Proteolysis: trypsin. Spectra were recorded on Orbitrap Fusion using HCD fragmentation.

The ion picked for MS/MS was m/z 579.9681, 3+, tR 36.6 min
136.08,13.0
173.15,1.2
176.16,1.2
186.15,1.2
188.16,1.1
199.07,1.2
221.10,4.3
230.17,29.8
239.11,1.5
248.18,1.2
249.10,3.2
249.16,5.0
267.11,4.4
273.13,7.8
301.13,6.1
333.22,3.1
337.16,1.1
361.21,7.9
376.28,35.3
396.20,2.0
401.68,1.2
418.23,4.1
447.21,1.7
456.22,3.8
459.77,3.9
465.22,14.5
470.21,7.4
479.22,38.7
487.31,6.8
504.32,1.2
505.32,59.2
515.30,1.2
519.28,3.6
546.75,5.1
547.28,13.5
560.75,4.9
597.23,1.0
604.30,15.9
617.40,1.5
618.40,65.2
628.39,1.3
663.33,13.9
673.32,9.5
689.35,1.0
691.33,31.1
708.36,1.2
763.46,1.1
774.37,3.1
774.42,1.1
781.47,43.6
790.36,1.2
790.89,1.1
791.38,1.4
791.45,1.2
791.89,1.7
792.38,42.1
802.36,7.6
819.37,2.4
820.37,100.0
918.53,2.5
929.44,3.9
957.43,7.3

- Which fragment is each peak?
  y1 (376.28), y2 (505.32), y3 (618.40), y4 (781.47), y5 (918.53), y5^2 (459.77), y10^2 (689.35), b1 (361.21), b2 (418.23), b3 (547.28), b4 (604.30), b5 (691.33), b6 (820.37), b7 (957.43), b7^2 (479.22), b8^2 (560.75), y2-H2O (487.31), y4-H2O (763.46), b5-H2O (673.32), b6-H2O (802.36), b7-H2O^2 (470.21), a1 (333.22), a3 (519.28), a5 (663.33), a6 (792.38), a7 (929.44), internal-EH-CO (239.11), internal-EH-H2O (249.10), internal-EH (267.11), internal-HY-CO (273.13), internal-HY (301.13), imm. Y (136.08), cleaved tag (230.17)

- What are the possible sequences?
  (tmt)-MGEGSEHYIEK(tmt)
Estimated probability: 99%
Other possibilities: none